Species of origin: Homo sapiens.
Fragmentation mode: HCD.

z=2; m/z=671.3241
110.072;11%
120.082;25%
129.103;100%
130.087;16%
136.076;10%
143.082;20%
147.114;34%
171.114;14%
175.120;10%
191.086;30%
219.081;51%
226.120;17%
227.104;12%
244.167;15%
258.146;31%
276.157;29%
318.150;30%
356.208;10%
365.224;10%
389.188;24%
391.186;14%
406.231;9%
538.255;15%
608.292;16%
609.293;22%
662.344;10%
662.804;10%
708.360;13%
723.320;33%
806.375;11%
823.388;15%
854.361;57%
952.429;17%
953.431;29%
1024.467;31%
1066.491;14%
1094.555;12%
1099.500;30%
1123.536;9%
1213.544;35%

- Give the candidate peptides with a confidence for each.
  1. KNFEDVAFDEK, 0.99

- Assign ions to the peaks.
  - immonium F, 120.08
- y1-H2O, 129.10
- y1-NH3, 130.09
- y1, 147.11
- b2-NH3, 226.12
- y2-H2O, 258.15
- y2, 276.16
- y3, 391.19
- y4, 538.26
- y5, 609.29
- prec-NH3²⁺, 662.80
- y6, 708.36
- y7, 823.39
- y8, 952.43
- b9, 1066.49
- y9, 1099.50
- y10, 1213.54

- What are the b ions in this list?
  b9.

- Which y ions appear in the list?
  y1, y2, y3, y4, y5, y6, y7, y8, y9 and y10.

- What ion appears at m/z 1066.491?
  The ion at m/z 1066.491 is b9, corresponding to the first 9 residues (KNFEDVAFD), charge 1+.

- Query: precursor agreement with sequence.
  From the calculated m/z, 671.3197, an error of +6.6 ppm follows.